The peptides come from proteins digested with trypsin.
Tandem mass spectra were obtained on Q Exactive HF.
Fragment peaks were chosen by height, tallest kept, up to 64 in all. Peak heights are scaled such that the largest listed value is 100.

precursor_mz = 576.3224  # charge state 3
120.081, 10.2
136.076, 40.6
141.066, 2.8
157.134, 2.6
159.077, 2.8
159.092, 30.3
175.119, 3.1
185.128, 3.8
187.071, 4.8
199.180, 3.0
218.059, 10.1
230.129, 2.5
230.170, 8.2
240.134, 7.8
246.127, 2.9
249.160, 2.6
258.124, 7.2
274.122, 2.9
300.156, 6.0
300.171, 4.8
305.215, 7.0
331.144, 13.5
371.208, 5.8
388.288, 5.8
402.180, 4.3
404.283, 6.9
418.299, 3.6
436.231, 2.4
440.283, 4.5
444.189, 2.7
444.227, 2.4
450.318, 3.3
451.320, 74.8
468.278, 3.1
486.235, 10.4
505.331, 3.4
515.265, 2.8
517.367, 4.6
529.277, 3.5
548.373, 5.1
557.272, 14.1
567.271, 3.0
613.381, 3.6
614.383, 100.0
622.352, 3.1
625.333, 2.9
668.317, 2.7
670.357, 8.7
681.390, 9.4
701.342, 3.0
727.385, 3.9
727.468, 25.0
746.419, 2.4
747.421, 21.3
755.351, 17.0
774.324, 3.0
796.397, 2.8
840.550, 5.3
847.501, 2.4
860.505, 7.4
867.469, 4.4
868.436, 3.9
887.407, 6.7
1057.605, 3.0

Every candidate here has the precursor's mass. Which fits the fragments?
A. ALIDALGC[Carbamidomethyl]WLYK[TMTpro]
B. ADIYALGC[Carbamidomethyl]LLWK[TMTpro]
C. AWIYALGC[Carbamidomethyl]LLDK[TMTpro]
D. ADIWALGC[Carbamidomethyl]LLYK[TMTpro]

D, sequence ADIWALGC[Carbamidomethyl]LLYK[TMTpro].

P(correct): 0.99
Peak assignments:
136.076: Imm-Y
157.134: internal-AL-CO
159.077: a2
159.092: Imm-W
185.128: internal-AL
187.071: b2
218.059: internal-GC[Carbamidomethyl]
230.129: internal-WA-CO
246.127: internal-C[Carbamidomethyl]L-CO
258.124: internal-WA
274.122: internal-C[Carbamidomethyl]L
300.156: b3
300.171: internal-IW
305.215: cleaved tag
331.144: internal-LGC[Carbamidomethyl]
371.208: internal-IWA
402.180: internal-ALGC[Carbamidomethyl]
444.227: internal-LGC[Carbamidomethyl]L
451.320: y1
486.235: b4
529.277: a5
557.272: b5
614.383: y2
670.357: b6
727.385: b7
727.468: y3
840.550: y4
887.407: b8
1057.605: y6